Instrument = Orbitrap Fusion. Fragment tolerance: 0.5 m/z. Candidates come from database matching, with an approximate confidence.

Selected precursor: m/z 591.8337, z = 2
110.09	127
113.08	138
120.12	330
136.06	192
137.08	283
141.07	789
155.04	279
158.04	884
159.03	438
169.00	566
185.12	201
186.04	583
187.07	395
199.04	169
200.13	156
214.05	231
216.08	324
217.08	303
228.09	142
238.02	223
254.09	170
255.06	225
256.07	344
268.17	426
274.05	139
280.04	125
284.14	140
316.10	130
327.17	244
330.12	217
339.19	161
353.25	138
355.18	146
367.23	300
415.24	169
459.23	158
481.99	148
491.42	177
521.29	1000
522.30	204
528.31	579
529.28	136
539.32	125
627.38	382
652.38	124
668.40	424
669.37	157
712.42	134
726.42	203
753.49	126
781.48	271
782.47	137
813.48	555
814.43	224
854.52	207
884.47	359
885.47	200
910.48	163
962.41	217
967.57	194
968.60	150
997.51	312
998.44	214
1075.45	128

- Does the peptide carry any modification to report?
  Yes. Present: a heavy SILAC label on K11.

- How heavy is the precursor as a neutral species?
  1181.653 Da, found by subtracting 1.00728 from the m/z and multiplying the difference by 2.

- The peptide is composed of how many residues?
  It contains 11 residues.

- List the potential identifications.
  {"NASELFPAVVK[+8.0142]": "almost certain, 99%"}

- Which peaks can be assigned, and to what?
  imm(F) (120.12) | y1-H2O (137.08) | y1 (155.04) | a2 (158.04) | b2-NH3 (169.00) | b2 (186.04) | y2 (254.09) | b3-H2O (255.06) | b3-NH3 (256.07) | y3 (353.25) | y5 (521.29) | y5 M+1 (522.30) | y6 (668.40) | y6 M+1 (669.37) | y7 (781.48) | y7 M+1 (782.47) | y8 (910.48) | y9 (997.51) | y9 M+1 (998.44)

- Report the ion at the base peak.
  Assignment for m/z 521.29: y5, i.e. the last 5 residues (PAVVK), charge 1+.